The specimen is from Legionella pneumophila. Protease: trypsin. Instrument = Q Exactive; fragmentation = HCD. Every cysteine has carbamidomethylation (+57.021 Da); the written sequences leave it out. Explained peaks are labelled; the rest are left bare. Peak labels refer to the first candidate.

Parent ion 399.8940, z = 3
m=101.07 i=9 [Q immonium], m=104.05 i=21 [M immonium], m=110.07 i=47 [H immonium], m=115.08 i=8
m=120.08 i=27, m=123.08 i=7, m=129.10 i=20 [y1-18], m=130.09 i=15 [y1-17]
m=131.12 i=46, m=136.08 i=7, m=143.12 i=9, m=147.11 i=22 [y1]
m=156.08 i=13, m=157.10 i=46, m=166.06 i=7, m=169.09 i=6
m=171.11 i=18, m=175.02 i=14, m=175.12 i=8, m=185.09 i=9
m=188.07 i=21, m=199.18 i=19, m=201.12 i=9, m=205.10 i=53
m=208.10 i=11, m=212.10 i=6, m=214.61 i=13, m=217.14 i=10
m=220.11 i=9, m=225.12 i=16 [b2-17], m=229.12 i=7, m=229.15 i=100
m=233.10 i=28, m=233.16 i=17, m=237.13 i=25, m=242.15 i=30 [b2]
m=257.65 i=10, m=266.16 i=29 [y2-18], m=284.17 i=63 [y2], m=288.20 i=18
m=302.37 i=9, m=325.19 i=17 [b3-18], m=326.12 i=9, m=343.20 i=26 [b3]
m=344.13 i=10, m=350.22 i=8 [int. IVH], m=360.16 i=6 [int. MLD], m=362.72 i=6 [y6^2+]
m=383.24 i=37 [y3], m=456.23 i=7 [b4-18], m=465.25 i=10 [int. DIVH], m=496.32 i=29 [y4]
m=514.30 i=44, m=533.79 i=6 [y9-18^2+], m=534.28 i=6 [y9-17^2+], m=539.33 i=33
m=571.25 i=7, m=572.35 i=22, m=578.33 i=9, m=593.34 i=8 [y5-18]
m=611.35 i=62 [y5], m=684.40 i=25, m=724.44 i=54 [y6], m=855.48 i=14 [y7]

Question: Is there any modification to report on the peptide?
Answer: None.

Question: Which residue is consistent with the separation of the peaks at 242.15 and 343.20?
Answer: A residue mass of 101.05, that of threonine (T), matches the observed gap of 101.05.

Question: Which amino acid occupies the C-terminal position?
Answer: Lysine (K)

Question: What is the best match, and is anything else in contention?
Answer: LQTMLDIVHK
Estimated confidence: 99%

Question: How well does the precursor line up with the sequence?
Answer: Expected m/z 399.8935; deviation +1.2 ppm.

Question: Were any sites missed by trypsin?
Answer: No missed cleavages.

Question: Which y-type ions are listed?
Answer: y1, y2, y3, y4, y5, y6 and y7.

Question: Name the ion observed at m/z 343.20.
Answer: It is b3 at m/z 343.20: the first 3 residues (LQT), charge 1+.